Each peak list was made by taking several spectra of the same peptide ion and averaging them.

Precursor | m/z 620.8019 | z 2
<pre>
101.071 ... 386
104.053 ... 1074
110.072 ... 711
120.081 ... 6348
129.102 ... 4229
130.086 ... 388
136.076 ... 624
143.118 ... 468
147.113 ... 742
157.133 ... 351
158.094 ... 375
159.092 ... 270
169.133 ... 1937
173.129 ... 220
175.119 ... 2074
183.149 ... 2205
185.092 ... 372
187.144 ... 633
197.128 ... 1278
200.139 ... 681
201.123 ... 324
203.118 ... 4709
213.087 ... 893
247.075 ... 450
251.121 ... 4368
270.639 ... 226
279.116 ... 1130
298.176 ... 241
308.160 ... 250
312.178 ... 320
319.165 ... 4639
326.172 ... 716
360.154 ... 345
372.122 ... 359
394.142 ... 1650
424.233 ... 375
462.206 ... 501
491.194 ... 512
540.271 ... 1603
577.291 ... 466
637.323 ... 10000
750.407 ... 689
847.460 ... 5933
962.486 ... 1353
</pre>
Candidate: FMDPLPPMHR (99%)
Intensity explained: 68%
Protein: Cell division protein YtfB (ytfB, P39310)
Residues: 23-32
Organism: Escherichia coli
Ions assigned: 637.32 y(5), 120.08 imm. F, 847.46 y(7), 319.17 y(5)++, 251.12 a(2), 175.12 y(1), 394.14 b(3), 540.27 y(4), 962.49 y(8), 279.12 b(2), 104.05 imm. M, 213.09 DP internal, 326.17 DPL internal, 110.07 imm. H, 750.41 y(6), 491.19 b(4), 247.08 MD internal, 158.09 y(1)-NH3, 424.23 y(7)++, 185.09 DP-CO internal, 312.18 y(2)

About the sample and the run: The sample comes from Escherichia coli. Ions fragmented via HCD.